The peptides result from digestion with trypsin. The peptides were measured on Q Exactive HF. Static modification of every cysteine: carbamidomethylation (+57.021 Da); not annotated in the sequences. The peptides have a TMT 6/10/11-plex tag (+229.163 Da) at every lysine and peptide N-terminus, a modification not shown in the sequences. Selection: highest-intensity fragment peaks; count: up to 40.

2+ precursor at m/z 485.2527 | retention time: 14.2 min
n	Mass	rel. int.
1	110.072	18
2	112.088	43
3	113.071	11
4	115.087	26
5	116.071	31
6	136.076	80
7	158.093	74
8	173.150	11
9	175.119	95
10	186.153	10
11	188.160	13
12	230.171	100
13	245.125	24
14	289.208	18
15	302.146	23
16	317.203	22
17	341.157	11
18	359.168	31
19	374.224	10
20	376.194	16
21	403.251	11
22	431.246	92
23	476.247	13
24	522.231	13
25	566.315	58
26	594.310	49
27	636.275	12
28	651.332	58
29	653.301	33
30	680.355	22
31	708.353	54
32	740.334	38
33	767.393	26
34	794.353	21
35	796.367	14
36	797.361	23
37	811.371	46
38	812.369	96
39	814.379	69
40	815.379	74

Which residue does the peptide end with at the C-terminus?
R, that is, arginine.

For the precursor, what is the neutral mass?
Taking the proton mass 1.00728 off the m/z and then multiplying by 2 gives 968.491 Da.

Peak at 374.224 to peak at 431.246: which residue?
The match is glycine (G): gap 57.022, residue mass 57.021.

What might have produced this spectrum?
SGGYGGSR - 0.99

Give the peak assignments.
230.171 (intact tag) | 175.119 (y1) | 431.246 (b3) | 136.076 (immonium Y) | 158.093 (y1-NH3) | 651.332 (b5) | 566.315 (a4) | 708.353 (b6) | 594.310 (b4) | 112.088 (immonium R-NH3) | 653.301 (y7) | 359.168 (y4-NH3) | 245.125 (y2-NH3) | 302.146 (y3-NH3) | 317.203 (b1) | 680.355 (a6) | 289.208 (a1) | 376.194 (y4) | 476.247 (precursor-H2O++) | 522.231 (y5-NH3) | 636.275 (y7-NH3) | 403.251 (a3) | 374.224 (b2)

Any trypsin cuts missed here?
None present.

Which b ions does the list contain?
b1, b2, b3, b4, b5 and b6.